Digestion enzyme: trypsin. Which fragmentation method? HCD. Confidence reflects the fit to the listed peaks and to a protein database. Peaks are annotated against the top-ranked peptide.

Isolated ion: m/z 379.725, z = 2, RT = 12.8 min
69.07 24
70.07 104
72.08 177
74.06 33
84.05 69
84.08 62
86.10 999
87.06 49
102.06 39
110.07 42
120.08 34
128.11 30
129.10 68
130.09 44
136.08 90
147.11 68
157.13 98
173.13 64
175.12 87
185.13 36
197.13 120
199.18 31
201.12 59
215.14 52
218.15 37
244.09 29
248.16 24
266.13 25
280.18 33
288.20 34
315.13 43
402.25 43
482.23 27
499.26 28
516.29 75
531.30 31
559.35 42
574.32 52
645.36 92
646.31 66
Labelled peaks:
- 147.11: y1 +K
- 218.15: y2 +A
- 574.32: y5 +ENL
- 645.36: y6 +A
- 185.13: b2 +LA
- 129.10: y1-H2O
- 130.09: y1-NH3
- 201.12: y2-NH3
- 157.13: a2
- 244.09: int EN
- 315.13: int AEN
- 84.05: E-H2O immonium
- 84.08: K-NH3 immonium
- 86.10: L/I immonium
- 87.06: N immonium
- 102.06: E immonium
Putative IDs:
* LAENLAK, 90%
Modifications: none
Elemental formula: C33H59N9O11
Monoisotopic mass: 757.4334 Da
Explained intensity: 58%
Cleavages seen: 4 of 6
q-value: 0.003
Residues whose order the peaks leave open: E3-L5